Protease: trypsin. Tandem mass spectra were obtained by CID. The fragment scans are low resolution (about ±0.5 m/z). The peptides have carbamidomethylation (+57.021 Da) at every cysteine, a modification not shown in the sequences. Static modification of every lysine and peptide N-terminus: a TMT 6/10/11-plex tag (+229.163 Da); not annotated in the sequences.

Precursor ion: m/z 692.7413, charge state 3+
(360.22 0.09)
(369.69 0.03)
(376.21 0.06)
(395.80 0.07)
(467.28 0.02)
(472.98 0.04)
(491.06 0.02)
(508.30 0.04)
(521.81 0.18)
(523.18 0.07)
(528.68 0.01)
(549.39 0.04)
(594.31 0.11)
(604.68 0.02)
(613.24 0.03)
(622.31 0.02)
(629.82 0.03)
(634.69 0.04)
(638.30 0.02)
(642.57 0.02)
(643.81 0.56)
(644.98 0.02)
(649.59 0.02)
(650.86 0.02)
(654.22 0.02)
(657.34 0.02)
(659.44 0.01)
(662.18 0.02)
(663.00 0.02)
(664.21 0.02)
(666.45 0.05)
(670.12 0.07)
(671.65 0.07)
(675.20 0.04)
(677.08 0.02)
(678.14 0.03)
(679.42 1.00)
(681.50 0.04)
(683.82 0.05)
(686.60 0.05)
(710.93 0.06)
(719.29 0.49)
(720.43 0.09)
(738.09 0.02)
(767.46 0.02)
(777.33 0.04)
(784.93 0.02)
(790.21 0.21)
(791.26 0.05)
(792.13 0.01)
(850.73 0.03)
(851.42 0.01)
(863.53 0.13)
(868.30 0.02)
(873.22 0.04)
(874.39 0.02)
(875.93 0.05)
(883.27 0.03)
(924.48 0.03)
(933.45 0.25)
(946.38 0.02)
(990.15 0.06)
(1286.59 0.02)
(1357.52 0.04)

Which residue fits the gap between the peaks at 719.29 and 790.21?
It works out to 70.92, which fits alanine (A) (residue mass 71.04).

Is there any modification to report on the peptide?
None to report.

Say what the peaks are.
y4²⁺ = 360.22 | y1 = 376.21 | y5²⁺ = 395.80 | b9²⁺ = 508.30 | y2 = 523.18 | b11²⁺ = 594.31 | b12²⁺ = 643.81 | b13²⁺ = 679.42 | y4 = 719.29 | y4+i = 720.43 | b15²⁺ = 777.33 | y5 = 790.21 | y5+i = 791.26 | b12 = 1286.59 | b13 = 1357.52

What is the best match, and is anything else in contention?
TVSSLGVAADGVAPVFK - 99%

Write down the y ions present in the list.
y1, y2, y4 and y5.

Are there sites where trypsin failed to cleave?
No.

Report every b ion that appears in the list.
b9, b11, b12, b13 and b15.

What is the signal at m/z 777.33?
That peak, m/z 777.33, is b15²⁺: the first 15 residues (TVSSLGVAADGVAPV), charge 2+.